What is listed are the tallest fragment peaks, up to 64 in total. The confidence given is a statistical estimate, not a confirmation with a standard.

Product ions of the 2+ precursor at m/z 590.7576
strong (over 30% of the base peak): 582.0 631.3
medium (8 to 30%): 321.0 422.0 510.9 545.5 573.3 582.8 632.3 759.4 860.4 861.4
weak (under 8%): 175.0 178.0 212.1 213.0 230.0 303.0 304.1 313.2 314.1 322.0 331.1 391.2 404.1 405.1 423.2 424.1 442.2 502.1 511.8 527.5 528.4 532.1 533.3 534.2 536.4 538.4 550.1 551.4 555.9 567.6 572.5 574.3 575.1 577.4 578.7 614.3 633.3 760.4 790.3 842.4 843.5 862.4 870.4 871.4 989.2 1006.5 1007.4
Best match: C[Carbamidomethyl]C[Carbamidomethyl]TKPE[Methyl]SER
Confidence: fairly high
Alternatives: -
Mods: carbamidomethylation on C1, carbamidomethylation on C2 and methylation on E6 | Theoretical neutral mass: 1179.5012 Da | Explained intensity: 72% | Bonds covered: 7 of 8 | Source protein: Albumin (ALB, P02769) | Organism: Bos taurus | Measured neutral mass: 1179.501 Da | Residues the ladder does not order: S7-E8
Peak annotations: b2 321.0; y3 391.2; b3 422.0; b3 13C 423.2; y8^2 510.9; b4-H2O 532.1; b4-H2O 13C 533.3; y4 534.2; b4 550.1; parent-H2O^2 582.0; y5 631.3; y5 13C 632.3; y6 759.4; y6 13C 760.4; y7 860.4; y7 13C 861.4; b8 1006.5; b8 13C 1007.4

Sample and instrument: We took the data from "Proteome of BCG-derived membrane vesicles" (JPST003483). Organism of origin: Mycobacterium tuberculosis variant bovis BCG. The sample: strain: BCG; material: membrane vesicles; extract: SDS-PAGE in-gel tryptic digest. Proteolysis: trypsin. Recorded on LTQ Orbitrap Velos Pro. Fragment masses are of low resolution, good to about 0.5 m/z.